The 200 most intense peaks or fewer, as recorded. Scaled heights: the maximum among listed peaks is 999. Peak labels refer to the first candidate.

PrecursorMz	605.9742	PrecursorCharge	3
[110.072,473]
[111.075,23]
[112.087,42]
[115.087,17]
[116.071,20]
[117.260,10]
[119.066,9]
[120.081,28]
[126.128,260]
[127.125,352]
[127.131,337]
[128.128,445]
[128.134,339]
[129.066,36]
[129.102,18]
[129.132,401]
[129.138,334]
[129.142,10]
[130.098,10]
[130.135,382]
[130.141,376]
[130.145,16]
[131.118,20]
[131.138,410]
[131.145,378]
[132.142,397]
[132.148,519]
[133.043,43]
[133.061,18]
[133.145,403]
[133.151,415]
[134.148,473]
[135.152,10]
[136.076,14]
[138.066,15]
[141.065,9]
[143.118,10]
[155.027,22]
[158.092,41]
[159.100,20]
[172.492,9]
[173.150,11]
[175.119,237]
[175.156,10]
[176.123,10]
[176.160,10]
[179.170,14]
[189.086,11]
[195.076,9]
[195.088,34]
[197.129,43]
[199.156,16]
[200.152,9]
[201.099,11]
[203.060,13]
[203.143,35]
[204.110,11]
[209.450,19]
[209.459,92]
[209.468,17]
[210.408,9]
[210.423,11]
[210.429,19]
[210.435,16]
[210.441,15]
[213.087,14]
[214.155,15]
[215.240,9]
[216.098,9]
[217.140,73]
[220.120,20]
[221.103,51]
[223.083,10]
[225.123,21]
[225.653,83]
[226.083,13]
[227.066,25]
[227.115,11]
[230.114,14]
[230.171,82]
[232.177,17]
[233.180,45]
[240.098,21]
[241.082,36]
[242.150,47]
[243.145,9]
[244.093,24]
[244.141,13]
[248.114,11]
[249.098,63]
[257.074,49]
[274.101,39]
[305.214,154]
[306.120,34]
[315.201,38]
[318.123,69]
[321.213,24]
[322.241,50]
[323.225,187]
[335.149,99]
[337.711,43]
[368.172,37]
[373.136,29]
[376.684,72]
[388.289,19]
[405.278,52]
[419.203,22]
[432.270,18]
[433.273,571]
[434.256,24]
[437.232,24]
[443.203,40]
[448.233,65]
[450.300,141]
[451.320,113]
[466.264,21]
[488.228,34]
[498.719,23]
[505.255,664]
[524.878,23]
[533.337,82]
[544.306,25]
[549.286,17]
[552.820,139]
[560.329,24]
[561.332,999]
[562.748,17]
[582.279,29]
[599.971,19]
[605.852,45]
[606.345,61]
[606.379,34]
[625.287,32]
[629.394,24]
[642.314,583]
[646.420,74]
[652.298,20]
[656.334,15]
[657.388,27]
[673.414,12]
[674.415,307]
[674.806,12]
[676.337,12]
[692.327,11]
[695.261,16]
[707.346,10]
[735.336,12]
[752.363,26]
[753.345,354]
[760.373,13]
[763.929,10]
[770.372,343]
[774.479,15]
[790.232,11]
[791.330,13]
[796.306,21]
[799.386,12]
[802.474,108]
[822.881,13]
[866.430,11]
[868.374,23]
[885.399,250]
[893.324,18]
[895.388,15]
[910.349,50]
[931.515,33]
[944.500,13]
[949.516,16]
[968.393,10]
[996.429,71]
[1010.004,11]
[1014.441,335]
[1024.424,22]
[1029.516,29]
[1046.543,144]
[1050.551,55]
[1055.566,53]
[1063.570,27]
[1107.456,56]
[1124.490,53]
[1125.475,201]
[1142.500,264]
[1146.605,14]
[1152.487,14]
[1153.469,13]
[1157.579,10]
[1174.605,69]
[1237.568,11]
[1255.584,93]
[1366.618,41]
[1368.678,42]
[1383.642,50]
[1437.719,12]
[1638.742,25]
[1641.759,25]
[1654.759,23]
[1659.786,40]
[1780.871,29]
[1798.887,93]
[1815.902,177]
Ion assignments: 110.072: H immonium; 111.075: H immonium isotope; 112.087: R-NH3 immonium; 126.128: tag reporter; 127.125: tag reporter; 127.131: tag reporter; 128.128: tag reporter; 128.134: tag reporter; 129.132: tag reporter; 129.138: tag reporter; 129.142: tag reporter; 130.135: tag reporter; 130.141: tag reporter; 130.145: tag reporter; 131.138: tag reporter; 131.145: tag reporter; 132.142: tag reporter; 132.148: tag reporter; 133.043: C(cam) immonium; 133.145: tag reporter; 133.151: tag reporter; 134.148: tag reporter; 135.152: tag reporter; 158.092: y1-NH3+; 175.119: y1+; 176.123: y1+ isotope; 195.088: internal HG; 214.155: internal QL-CO; 216.098: internal DQ-CO; 242.150: internal QL; 244.093: internal DQ; 305.214: cleaved tag; 318.123: y2-NH3+; 335.149: y2+; 373.136: internal QED; 405.278: a1+; 433.273: b1+; 443.203: y7++; 448.233: y3+; 488.228: y4-NH3+; 498.719: y8-H2O++; 505.255: y4+; 533.337: a2+; 544.306: b2-NH3+; 561.332: b2+; 562.748: y9-H2O++; 599.971: p-H2O+++; 625.287: y5-NH3+; 642.314: y5+; 646.420: a3+; 656.334: b8++; 657.388: b3-NH3+; 674.415: b3+; 676.337: b9-NH3++; 692.327: y11++; 753.345: y6-NH3+; 770.372: y6+; 774.479: a4+; 802.474: b4+; 868.374: y7-NH3+; 885.399: y7+; 931.515: b5+; 996.429: y8-H2O+; 1014.441: y8+; 1029.516: b6-NH3+; 1046.543: b6+; 1124.490: y9-H2O+; 1125.475: y9-NH3+; 1142.500: y9+; 1146.605: a7+; 1157.579: b7-NH3+; 1174.605: b7+; 1237.568: y10-H2O+; 1255.584: y10+; 1366.618: y11-NH3+; 1368.678: b9+; 1383.642: y11+; 1815.902: p+
Peptide candidates:
- (tmtpro)-QQLQEDQHGLC(cam)R (99%)
Calculated monoisotopic mass: 1814.9018 Da | Explained intensity: 80% | Cleavages seen: 11 of 11 | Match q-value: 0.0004 | Source protein: LOW QUALITY PROTEIN: glomulin (GLMN, A0A9F5N136) | Measured neutral mass: 1814.901 Da

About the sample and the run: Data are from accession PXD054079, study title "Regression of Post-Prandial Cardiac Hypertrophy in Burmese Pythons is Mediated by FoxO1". Sample: Python bivittatus. The sample: material: heart ventricle tissue; mixed: pooled feeding timepoints (TMT multiplex). Proteins were proteolysed with trypsin. Data were collected on Q Exactive HF-X. The software merged each recognised isotope cluster into one peak at charge 1.